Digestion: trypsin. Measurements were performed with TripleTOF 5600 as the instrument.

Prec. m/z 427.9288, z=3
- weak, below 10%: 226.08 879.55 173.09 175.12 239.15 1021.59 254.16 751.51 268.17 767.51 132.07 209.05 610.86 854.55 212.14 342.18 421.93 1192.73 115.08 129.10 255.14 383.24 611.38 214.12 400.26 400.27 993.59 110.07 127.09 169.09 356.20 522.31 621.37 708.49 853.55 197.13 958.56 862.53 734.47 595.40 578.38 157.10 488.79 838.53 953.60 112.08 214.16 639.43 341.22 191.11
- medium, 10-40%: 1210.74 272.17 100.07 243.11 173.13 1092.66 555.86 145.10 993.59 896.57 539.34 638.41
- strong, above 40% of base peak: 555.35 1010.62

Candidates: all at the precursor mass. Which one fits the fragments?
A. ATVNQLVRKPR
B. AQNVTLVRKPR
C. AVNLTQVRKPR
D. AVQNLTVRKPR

Answer A: ATVNQLVRKPR.

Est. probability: 99%
Assignments: y1 at 175.12 | y2 at 272.17 | y3 at 400.27 | y7 at 896.57 | y9^2 at 555.35 | y10 at 1210.74 | b2 at 173.09 | b9 at 1010.62 | y2-17 at 255.14 | y3-17 at 383.24 | y4-17 at 539.34 | y5-17 at 638.41 | y6-17 at 751.51 | y7-17 at 879.55 | y8-17 at 993.59 | y9-17 at 1092.66 | y10-18 at 1192.73 | b9-17 at 993.59 | a2 at 145.10 | precursor-18^3 at 421.93 | internal NQ at 243.11 | internal QLV at 341.22 | internal NQL at 356.20